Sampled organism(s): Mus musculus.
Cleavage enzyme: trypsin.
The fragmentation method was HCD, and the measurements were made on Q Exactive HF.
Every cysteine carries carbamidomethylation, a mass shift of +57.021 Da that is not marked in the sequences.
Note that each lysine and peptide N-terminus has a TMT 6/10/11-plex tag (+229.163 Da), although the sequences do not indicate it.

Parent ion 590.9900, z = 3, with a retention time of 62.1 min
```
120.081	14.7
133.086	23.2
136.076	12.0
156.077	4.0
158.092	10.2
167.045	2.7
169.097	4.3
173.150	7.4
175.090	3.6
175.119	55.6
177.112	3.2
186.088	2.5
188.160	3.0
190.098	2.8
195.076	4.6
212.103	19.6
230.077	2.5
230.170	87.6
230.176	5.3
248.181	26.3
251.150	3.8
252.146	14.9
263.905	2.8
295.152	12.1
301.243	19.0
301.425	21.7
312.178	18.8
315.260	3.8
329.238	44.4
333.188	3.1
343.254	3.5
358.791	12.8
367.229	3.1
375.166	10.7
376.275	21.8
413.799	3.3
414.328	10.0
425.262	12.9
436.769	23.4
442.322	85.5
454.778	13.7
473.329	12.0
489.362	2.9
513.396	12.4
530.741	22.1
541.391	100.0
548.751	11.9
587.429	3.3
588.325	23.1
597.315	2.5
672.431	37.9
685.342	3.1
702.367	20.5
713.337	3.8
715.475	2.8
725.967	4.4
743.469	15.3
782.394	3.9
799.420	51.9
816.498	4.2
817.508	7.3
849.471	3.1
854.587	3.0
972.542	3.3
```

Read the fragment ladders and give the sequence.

The 3+ precursor at m/z 590.9900 corresponds to a neutral mass of 1769.948 Da.

In the y series, reading runs from the C-terminus and begins at water plus a proton (19.018):
y1 175.119: +156.101 = R
y2 312.178: +137.059 = H
y3 425.262: +113.084 = L/I
y4 588.325: +163.063 = Y
y5 702.367: +114.042 = N
y6 799.420: +97.053 = P
Subtract the last y ion from the whole peptide (MH+): 971.54 = unidentified residues

b ladder as read from the N-terminus, with a proton (1.007) as the base:
b1 329.238: +328.231 = V with the terminal +229.16
b2 442.322: +113.084 = L/I
b3 541.391: +99.069 = V
b4 672.431: +131.040 = M
b5 743.469: +71.038 = A
b7 972.542: +229.073 = a gap (could be D + N, in either order)

Partial sequence: VLVMA[229.073 Da]PNYLHR. Each L may be isoleucine.

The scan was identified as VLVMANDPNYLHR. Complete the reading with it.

Gap 229.073 -> ND (229.070)
Total: 1769.945 Da calculated, 1769.948 Da from the precursor.

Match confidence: confident
Peak annotations:
  136.076 imm(Y)
  158.092 y1-NH3
  175.119 y1
  186.088 internal AN
  212.103 internal PN
  230.077 internal ND
  230.170 whole tag
  251.150 internal LH
  295.152 y2-NH3
  301.243 a1
  312.178 y2
  329.238 b1
  375.166 internal PNY
  414.328 a2
  425.262 y3
  442.322 b2
  513.396 a3
  541.391 b3
  588.325 y4
  672.431 b4
  685.342 y5-NH3
  702.367 y5
  715.475 a5
  743.469 b5
  782.394 y6-NH3
  799.420 y6
  972.542 b7